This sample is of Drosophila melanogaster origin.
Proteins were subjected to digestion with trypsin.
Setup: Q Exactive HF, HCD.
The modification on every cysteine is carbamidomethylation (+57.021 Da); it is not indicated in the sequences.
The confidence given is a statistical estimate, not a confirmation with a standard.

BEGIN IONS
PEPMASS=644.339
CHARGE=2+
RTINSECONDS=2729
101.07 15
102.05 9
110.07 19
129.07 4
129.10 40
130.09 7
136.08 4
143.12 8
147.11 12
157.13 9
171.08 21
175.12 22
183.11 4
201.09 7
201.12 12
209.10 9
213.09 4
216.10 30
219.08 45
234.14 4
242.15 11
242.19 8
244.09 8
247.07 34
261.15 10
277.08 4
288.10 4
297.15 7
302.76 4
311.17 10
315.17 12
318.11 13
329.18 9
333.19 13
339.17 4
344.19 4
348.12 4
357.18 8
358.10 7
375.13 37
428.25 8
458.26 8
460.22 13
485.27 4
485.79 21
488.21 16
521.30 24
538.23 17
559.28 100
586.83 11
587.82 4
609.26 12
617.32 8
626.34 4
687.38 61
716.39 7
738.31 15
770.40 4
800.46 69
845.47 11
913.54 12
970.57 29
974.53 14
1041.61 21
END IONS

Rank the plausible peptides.
DMAGLLKPESAR
Match confidence: secure, 99%

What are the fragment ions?
559.28 is y5+; 800.46 is y7+; 687.38 is y6+; 219.08 is a2+; 375.13 is b4+; 247.07 is b2+; 970.57 is y9+; 521.30 is y10++; 175.12 is y1+; 1041.61 is y10+; 485.79 is y9++; 488.21 is b5+; 101.07 is int AG-CO; 460.22 is a5+; 318.11 is b3+; 333.19 is y3+; 913.54 is y8+; 586.83 is y11++; 242.15 is int AGL; 102.05 is immonium E; 242.19 is int LK; 344.19 is y6++; 129.07 is int AG

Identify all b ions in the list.
b2, b3, b4 and b5.